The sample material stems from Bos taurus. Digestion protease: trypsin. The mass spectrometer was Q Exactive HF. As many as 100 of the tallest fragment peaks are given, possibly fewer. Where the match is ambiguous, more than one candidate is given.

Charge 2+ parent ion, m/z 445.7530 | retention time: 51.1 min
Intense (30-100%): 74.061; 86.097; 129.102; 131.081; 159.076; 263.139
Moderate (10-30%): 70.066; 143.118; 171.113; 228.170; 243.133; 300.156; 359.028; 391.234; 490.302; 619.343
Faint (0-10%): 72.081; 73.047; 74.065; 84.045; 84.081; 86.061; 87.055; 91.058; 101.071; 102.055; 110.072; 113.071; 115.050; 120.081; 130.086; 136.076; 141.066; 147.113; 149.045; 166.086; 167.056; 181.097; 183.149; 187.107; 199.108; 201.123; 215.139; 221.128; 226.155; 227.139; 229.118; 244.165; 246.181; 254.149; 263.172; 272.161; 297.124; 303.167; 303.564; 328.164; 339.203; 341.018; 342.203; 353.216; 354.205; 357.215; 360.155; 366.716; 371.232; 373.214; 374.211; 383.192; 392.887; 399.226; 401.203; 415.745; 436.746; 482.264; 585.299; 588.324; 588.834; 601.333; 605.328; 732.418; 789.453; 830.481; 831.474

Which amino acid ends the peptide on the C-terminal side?
Phenylalanine, symbol F.

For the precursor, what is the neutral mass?
The calculation (m/z − 1.00728) × 2 returns 889.491 Da.

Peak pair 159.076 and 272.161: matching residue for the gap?
gap=113.085; residue=leucine or isoleucine (L/I); residue mass=113.084

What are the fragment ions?
y1 166.086, y2 263.139, y3 391.234, y4 490.302, y5 619.343, y6++ 366.716, y7 789.453, b2 159.076, b3 272.161, b4 401.203, y3-NH3 374.211, y5-H2O 601.333, b2-H2O 141.066, b3-H2O 254.149, b4-H2O 383.192, b5-H2O 482.264, b7-H2O++ 354.205, a1 74.061, a2 131.081, a3 244.165, p-H2O++ 436.746, int(GL-CO) 143.118, int(GL) 171.113, int(EV-CO) 201.123, int(LE-CO) 215.139, int(KP) 226.155, int(VK) 228.170, int(EV) 229.118, int(LE) 243.133, int(GLE) 300.156, int(EVK-H2O) 339.203, int(LEV) 342.203, int(EVK) 357.215, int(GLEV) 399.226, P immonium 70.066, V immonium 72.081, E-H2O immonium 84.045, K-NH3 immonium 84.081, L/I immonium 86.097, E immonium 102.055, F immonium 120.081

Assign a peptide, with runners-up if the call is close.
TGLEVKPF, 0.99

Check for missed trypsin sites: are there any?
None.